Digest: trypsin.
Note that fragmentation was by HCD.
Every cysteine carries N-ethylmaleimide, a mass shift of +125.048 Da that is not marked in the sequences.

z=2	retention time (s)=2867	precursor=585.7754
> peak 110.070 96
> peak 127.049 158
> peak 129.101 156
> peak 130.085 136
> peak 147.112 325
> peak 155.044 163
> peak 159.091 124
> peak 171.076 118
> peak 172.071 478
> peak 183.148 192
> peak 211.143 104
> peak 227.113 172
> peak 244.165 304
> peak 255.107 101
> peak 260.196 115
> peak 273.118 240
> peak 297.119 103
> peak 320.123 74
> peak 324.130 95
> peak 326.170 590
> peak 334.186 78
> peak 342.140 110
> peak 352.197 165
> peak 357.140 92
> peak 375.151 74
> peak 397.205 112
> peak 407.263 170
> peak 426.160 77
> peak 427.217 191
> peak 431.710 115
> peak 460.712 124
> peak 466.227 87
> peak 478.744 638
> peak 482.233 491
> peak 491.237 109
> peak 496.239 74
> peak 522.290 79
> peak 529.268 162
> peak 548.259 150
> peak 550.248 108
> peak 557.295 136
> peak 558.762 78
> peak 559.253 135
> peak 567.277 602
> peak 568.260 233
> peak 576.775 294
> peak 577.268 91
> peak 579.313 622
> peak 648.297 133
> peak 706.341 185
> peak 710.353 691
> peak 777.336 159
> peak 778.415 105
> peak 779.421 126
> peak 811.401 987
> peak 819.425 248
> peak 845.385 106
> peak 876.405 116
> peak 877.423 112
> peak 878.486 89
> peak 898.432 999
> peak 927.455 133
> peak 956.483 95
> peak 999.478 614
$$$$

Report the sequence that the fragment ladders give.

A neutral mass of 1169.536 Da follows from the precursor at m/z 585.7754 with charge 2+.

y series, C-terminal end first, starting from the mass of water plus a proton (19.018):
y1 147.112: +128.094 = K
y2 260.196: +113.084 = L/I
y3 407.263: +147.067 = F
y4 522.290: +115.027 = maybe D
y5 579.313: +57.023 = G
y6 710.353: +131.040 = M
y7 811.401: +101.048 = T
y8 898.432: +87.031 = S
y9 999.478: +101.046 = T
From the final y ion to the whole peptide (MH+): 171.07 = tentatively G + N, order unknown

The b ladder begins at 1.007 (a proton) and is read from the N-terminus:
b2 172.071: +171.064 = tentatively G + N, order unknown
b3 273.118: +101.047 = T

Together the steps give <171.064>TSTMG<115.027>FLK, with each open stretch written as its mass. Any L could be I.

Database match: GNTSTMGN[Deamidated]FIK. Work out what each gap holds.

171.064 Da is GN, whose residues add up to 171.064.
115.027 Da is N[Deamidated], whose residues add up to 115.027.
The peptide's calculated mass is 1169.539 Da.

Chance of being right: 99%
Identified fragments: 129.10 is y1-H2O+, 130.09 is y1-NH3+, 147.11 is y1+, 155.04 is b2-NH3+, 172.07 is b2+, 255.11 is b3-H2O+, 260.20 is y2+, 273.12 is b3+, 320.12 is internal GN[Deamidated]F, 342.14 is b4-H2O+, 407.26 is y3+, 491.24 is y9-H2O++, 522.29 is y4+, 548.26 is y10-H2O++, 576.78 is precursor-H2O++, 577.27 is precursor-NH3++, 579.31 is y5+, 710.35 is y6+, 811.40 is y7+, 898.43 is y8+, 999.48 is y9+